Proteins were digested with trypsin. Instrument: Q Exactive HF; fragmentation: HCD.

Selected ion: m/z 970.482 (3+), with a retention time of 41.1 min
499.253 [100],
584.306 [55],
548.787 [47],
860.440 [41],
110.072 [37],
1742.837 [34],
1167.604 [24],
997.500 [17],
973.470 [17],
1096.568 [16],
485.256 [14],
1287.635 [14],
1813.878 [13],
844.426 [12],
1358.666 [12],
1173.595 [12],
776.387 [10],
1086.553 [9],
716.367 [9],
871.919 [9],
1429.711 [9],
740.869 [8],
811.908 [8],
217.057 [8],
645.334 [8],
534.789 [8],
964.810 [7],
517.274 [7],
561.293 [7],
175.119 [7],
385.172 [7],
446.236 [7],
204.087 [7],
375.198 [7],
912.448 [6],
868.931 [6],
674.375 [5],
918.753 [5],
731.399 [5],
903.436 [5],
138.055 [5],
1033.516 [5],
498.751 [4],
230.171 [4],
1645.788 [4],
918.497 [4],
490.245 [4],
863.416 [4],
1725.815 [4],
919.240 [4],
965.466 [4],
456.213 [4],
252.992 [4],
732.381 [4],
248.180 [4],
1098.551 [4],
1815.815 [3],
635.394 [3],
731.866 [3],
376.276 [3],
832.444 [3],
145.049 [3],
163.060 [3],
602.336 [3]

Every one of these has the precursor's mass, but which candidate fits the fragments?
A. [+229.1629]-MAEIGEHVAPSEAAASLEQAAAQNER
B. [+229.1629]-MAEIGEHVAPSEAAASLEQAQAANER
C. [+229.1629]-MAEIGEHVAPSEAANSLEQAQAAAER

Candidate C, [+229.1629]-MAEIGEHVAPSEAANSLEQAQAAAER. The number of matched b and y ions is 21 for A, 21 for B and 33 for C.

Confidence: 0.99
Interpreted peaks: 110.072 is imm. H | 175.119 is y1 | 230.171 is cleaved tag | 375.198 is y3 | 385.172 is APSE internal | 446.236 is y4 | 456.213 is PSEAA internal | 490.245 is b7-H2O(2+) | 499.253 is b7(2+) | 517.274 is y5 | 548.787 is b8(2+) | 561.293 is b3 | 584.306 is b9(2+) | 645.334 is y6 | 674.375 is b4 | 716.367 is y7 | 731.399 is b5 | 731.866 is b12-H2O(2+) | 740.869 is b12(2+) | 776.387 is b13(2+) | 811.908 is b14(2+) | 832.444 is a6 | 844.426 is y8 | 860.440 is b6 | 863.416 is y17-NH3(2+) | 868.931 is b15(2+) | 871.919 is y17(2+) | 903.436 is b16-H2O(2+) | 912.448 is b16(2+) | 964.810 is prec-NH3(3+) | 973.470 is y9 | 997.500 is b7 | 1033.516 is b18(2+) | 1086.553 is y10 | 1096.568 is b8 | 1167.604 is b9 | 1173.595 is y11 | 1287.635 is y12 | 1358.666 is y13 | 1429.711 is y14 | 1645.788 is y16 | 1725.815 is y17-NH3 | 1742.837 is y17 | 1813.878 is y18